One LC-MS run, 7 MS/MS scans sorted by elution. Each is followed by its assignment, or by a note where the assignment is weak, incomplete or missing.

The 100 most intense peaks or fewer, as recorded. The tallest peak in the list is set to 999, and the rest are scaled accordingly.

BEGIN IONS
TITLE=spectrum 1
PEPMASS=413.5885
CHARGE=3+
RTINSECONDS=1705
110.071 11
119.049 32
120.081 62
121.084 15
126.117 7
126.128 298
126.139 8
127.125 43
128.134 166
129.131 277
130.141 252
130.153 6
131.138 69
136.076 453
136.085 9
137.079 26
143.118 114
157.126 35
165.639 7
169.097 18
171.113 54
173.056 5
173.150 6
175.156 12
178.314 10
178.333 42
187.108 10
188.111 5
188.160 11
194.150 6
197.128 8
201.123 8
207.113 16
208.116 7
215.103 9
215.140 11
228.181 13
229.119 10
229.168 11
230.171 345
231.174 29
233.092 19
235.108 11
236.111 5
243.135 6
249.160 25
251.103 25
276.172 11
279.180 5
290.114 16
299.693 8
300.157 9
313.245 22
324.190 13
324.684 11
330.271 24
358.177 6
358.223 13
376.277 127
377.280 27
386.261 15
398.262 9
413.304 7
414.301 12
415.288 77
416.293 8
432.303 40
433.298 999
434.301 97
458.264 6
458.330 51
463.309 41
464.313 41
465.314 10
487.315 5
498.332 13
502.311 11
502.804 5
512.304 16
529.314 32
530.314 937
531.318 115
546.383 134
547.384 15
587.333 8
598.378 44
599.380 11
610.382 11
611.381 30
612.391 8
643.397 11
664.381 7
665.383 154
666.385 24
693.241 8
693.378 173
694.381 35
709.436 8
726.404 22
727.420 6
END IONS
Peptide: K(tmt)GDYLGK(tmt) - favoured, 80%; alternatively something else - outside chance, 20%
What each peak is:
ion	m/z
tag reporter	126.117
tag reporter	126.128
tag reporter	127.125
tag reporter	128.134
tag reporter	129.131
tag reporter	130.141
tag reporter	131.138
Y immonium	136.076
Y immonium isotope	137.079
int LG-CO	143.118
int LG	171.113
int GD	173.056
whole tag	230.171
whole tag isotope	231.174
a1	330.271
y1	376.277
y1 isotope	377.280
b2-NH3	398.262
b2	415.288
b2 isotope	416.293
y2	433.298
y2 isotope	434.301
b3-H2O	512.304
b3	530.314
b3 isotope	531.318
y3	546.383
y3 isotope	547.384
a4	665.383
a4 isotope	666.385
b4	693.378
b4 isotope	694.381

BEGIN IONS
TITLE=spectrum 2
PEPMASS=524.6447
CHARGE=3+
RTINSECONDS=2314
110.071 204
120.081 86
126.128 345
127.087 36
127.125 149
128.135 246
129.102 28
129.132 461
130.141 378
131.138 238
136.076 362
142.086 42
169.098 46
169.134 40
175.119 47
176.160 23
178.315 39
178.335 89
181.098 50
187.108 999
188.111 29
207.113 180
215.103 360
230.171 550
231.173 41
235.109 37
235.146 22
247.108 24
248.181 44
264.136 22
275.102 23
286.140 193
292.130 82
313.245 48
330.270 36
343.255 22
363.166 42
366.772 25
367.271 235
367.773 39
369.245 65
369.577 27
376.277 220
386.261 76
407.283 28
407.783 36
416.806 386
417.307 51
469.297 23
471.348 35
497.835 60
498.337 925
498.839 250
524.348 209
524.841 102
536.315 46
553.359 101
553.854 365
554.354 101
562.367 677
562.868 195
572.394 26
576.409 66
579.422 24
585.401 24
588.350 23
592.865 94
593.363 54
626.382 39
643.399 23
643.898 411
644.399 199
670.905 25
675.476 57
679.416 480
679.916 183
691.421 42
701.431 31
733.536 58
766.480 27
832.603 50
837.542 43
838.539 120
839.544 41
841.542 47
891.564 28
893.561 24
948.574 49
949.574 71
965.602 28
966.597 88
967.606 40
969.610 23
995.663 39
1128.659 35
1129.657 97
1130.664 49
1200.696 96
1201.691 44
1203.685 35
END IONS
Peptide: DVAYQYVK(tmt)K(tmt) - secure, 99%
Chemical formula: C68[13C]8H120N14[15N]2O19; Mass error: -0.1 ppm; From protein: Single-stranded DNA-binding protein, mitochondrial (SSBP1, Q04837); Species: Homo sapiens
What each peak is:
ion	m/z
tag reporter	126.128
tag reporter	127.125
tag reporter	128.135
tag reporter	129.132
tag reporter	130.141
tag reporter	131.138
Y immonium	136.076
a2	187.108
a2 isotope	188.111
int AY-CO	207.113
b2	215.103
whole tag	230.171
whole tag isotope	231.173
int AY	235.109
int YQ-CO	264.136
b3	286.140
int YQ	292.130
int AYQ	363.166
y2^2	367.271
y2^2 isotope	367.773
y1	376.277
y3^2	416.806
y3^2 isotope	417.307
y4^2	498.337
y4^2 isotope	498.839
y5-NH3^2	553.854
y5-NH3^2 isotope	554.354
y5^2	562.367
y5^2 isotope	562.868
y6^2	643.898
y6^2 isotope	644.399
y7-NH3^2	670.905
y7^2	679.416
y7^2 isotope	679.916
y2	733.536
y3	832.603
y4	995.663

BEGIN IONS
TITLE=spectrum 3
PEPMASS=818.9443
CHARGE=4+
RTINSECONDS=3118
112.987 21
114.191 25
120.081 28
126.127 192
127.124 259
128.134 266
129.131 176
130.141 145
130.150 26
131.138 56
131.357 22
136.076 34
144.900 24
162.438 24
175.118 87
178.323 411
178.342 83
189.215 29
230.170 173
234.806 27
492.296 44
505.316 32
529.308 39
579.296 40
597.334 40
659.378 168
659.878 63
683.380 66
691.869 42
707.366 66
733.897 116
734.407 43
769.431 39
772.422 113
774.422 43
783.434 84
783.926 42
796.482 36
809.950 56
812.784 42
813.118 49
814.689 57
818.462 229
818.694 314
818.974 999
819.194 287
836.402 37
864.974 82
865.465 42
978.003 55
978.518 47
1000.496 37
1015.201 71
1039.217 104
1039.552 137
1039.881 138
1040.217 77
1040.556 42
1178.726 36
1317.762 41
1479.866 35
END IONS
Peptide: (tmt)-DAYQEK(tmt)TATVYPEPQNK(tmt)EAFVR selected as M+1 - secure, 99%
Chemical formula: C139[13C]12H234N33[15N]3O44; From protein: NADP-dependent malic enzyme (ME1, P48163); Species: Homo sapiens
What each peak is:
ion	m/z
F immonium	120.081
tag reporter	126.127
tag reporter	127.124
tag reporter	128.134
tag reporter	129.131
tag reporter	130.141
tag reporter	131.138
Y immonium	136.076
y1	175.118
whole tag	230.170
y4	492.296
b3	579.296
b6^2	597.334
y9^2	659.378
y9^2 isotope	659.878
b8^2	683.380
b4	707.366
b9^2	733.897
y11^2	772.422
b10-H2O^2	774.422
b10^2	783.434
y17^3	812.784
y17^3 isotope	813.118
p^4	818.694
b5	836.402
b11^2	864.974
b13^2	978.003
y9	1317.762

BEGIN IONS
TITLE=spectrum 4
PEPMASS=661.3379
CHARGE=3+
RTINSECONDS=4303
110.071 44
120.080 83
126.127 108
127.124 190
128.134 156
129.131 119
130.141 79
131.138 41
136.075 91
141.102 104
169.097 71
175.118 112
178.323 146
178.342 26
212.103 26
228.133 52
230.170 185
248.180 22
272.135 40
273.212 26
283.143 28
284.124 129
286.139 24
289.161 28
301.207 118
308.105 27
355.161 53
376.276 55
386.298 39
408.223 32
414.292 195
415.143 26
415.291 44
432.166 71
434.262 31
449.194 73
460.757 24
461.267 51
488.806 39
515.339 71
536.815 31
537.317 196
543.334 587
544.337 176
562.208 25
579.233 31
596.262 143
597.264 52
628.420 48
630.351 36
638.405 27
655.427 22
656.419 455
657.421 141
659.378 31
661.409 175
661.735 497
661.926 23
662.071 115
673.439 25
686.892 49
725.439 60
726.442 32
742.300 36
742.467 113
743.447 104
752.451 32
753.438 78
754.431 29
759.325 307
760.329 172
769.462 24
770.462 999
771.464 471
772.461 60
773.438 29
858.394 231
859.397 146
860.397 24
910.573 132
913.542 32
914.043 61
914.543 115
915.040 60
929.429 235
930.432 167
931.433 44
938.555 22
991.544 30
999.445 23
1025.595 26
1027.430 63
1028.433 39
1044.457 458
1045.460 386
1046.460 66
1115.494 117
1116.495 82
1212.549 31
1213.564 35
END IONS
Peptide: (tmt)-AIELNPAN(deam)AVYFC(cam)NR - secure, 99%
Chemical formula: C85[13C]4H137N22[15N]O26S; Mass error: -0.6 ppm; From protein: Small glutamine-rich tetratricopeptide repeat-containing protein alpha (SGTA, O43765); Species: Homo sapiens
What each peak is:
ion	m/z
F immonium	120.080
tag reporter	126.127
tag reporter	127.124
tag reporter	128.134
tag reporter	129.131
tag reporter	130.141
tag reporter	131.138
Y immonium	136.075
int PA-CO	141.102
int PA	169.097
y1	175.118
int NP	212.103
int LN	228.133
whole tag	230.170
y2-NH3	272.135
a1	273.212
int NPA	283.143
int PAN(deam)	284.124
int N(deam)AV	286.139
y2	289.161
b1	301.207
int FC(cam)	308.105
int PAN(deam)A	355.161
a2	386.298
b2	414.292
b2 isotope	415.291
y3-NH3	432.166
y3	449.194
a3	515.339
b3	543.334
b3 isotope	544.337
y4-NH3	579.233
y4	596.262
y4 isotope	597.264
a4	628.420
b4-H2O	638.405
b4	656.419
b4 isotope	657.421
y5-NH3	742.300
a5	742.467
b5-H2O	752.451
b5-NH3	753.438
y5	759.325
y5 isotope	760.329
b5	770.462
b5 isotope	771.464
b5 2nd isotope	772.461
y6	858.394
y6 isotope	859.397
y6 2nd isotope	860.397
y7	929.429
y7 isotope	930.432
y7 2nd isotope	931.433
b7	938.555
y8-NH3	1027.430
y8-NH3 isotope	1028.433
y8	1044.457
y8 isotope	1045.460
y8 2nd isotope	1046.460
y9	1115.494
y9 isotope	1116.495
y10	1212.549

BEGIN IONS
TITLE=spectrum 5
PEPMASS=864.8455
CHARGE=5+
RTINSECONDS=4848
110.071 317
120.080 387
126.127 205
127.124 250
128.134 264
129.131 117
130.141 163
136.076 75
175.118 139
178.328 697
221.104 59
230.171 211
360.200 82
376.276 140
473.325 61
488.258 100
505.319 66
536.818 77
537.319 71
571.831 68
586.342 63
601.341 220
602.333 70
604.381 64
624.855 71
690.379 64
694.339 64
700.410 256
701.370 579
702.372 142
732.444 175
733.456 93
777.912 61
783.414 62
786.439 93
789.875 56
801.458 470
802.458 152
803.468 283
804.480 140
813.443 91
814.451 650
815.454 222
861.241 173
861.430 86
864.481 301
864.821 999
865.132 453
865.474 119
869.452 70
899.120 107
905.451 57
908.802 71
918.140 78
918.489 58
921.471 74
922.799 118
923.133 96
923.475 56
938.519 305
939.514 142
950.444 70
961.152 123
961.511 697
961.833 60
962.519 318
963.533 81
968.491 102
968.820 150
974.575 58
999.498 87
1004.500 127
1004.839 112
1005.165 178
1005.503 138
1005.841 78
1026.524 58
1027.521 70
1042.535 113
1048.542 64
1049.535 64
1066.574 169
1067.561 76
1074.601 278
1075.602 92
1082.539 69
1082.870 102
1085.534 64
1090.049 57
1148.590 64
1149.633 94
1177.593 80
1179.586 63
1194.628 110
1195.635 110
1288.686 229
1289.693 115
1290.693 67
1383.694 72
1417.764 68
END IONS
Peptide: (tmt)-LNEDIFIVDQHATDEK(tmt)YNFEMLQQHTVLQGQR selected as M+2 - probable, 95%
Chemical formula: C185[13C]8H299N49[15N]2O59S; From protein: Mismatch repair endonuclease PMS2 (PMS2, P54278); Species: Homo sapiens
What each peak is:
ion	m/z
H immonium	110.071
F immonium	120.080
tag reporter	126.127
tag reporter	127.124
tag reporter	128.134
tag reporter	129.131
tag reporter	130.141
Y immonium	136.076
y1	175.118
whole tag	230.171
y3	360.200
y4	488.258
b3	586.342
y5	601.341
int DEK(tmt)	602.333
y6	700.410
b4	701.370
b4 isotope	702.372
y7	801.458
y7 isotope	802.458
y7 2nd isotope	803.468
b5	814.451
b5 isotope	815.454
y8	938.519
y8 isotope	939.514
b6	961.511
b6 isotope	962.519
b21^3	1004.500
b21^3 isotope	1004.839
y9-NH3	1049.535
y9	1066.574
b7	1074.601
b7 isotope	1075.602
y10-NH3	1177.593
y10	1194.628
y10 isotope	1195.635
b9	1288.686
b9 isotope	1289.693
b9 2nd isotope	1290.693

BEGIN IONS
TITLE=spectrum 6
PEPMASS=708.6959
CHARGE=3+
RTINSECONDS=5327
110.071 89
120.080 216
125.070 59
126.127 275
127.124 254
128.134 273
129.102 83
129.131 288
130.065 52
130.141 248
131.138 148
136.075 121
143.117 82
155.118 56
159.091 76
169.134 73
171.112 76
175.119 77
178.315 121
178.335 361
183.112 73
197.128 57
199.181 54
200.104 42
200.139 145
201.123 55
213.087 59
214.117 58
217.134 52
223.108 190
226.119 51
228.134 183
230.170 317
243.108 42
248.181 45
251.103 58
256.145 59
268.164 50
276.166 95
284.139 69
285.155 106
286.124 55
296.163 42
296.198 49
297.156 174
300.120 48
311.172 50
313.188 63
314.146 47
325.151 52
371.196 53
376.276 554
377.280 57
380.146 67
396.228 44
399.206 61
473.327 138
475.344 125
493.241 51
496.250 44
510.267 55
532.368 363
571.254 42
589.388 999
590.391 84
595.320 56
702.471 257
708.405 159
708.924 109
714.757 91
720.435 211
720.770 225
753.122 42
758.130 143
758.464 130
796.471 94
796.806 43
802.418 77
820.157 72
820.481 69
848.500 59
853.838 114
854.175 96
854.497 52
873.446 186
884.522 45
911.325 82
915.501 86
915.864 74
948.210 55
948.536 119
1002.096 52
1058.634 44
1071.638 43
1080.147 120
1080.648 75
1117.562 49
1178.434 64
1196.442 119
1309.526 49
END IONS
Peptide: SYEGEEDTPMGLLLGGVK(tmt) - secure, 99%
Chemical formula: C90[13C]4H151N20[15N]O32S; Mass error: -0.0 ppm; From protein: Ubiquitin carboxyl-terminal hydrolase 47 (USP47, Q96K76); Species: Homo sapiens
What each peak is:
ion	m/z
tag reporter	126.127
tag reporter	127.124
tag reporter	128.134
tag reporter	129.131
tag reporter	130.141
tag reporter	131.138
Y immonium	136.075
int GGV	214.117
a2	223.108
int LGG	228.134
whole tag	230.170
b2	251.103
int PMG	286.124
y1	376.276
y1 isotope	377.280
b3	380.146
int PMGL	399.206
y2	475.344
y3	532.368
y4	589.388
y4 isotope	590.391
y5	702.471
b8	911.325
b11-H2O	1178.434
b11	1196.442
b12	1309.526

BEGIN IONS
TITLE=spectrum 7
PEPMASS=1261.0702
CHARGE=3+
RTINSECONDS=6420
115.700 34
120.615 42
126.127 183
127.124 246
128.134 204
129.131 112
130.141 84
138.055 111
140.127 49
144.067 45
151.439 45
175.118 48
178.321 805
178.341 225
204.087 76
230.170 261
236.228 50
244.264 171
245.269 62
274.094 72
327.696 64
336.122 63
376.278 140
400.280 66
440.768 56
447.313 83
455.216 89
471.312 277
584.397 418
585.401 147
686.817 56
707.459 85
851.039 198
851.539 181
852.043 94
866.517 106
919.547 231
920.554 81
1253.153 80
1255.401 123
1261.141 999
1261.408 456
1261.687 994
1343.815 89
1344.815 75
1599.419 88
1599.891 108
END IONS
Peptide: (tmt)-GIALPANTAEGLLNVIGMDK(tmt)PLTLPDFLAK(tmt) selected as M+1 - probable, 90%
Chemical formula: C165[13C]12H294N37[15N]3O47S; From protein: Adenosine deaminase (ADA, P00813); Species: Homo sapiens
What each peak is:
ion	m/z
tag reporter	126.127
tag reporter	127.124
tag reporter	128.134
tag reporter	129.131
tag reporter	130.141
whole tag	230.170
y1	376.278
b2	400.280
y2	447.313
b3	471.312
b4	584.397
b4 isotope	585.401
y4	707.459
y11^2	851.039
y11^2 isotope	851.539
y11^2 2nd isotope	852.043
y6	919.547
y6 isotope	920.554
y10	1343.815
y10 isotope	1344.815

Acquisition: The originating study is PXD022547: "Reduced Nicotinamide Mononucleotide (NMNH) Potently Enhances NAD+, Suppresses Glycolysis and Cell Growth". Sample origin: Homo sapiens. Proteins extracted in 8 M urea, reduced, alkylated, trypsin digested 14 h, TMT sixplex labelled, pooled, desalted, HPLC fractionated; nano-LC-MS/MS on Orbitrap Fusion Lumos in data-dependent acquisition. Sample details: material: cultured cells. Enzymatic digestion was performed using trypsin. Setup: Orbitrap Fusion Lumos, HCD.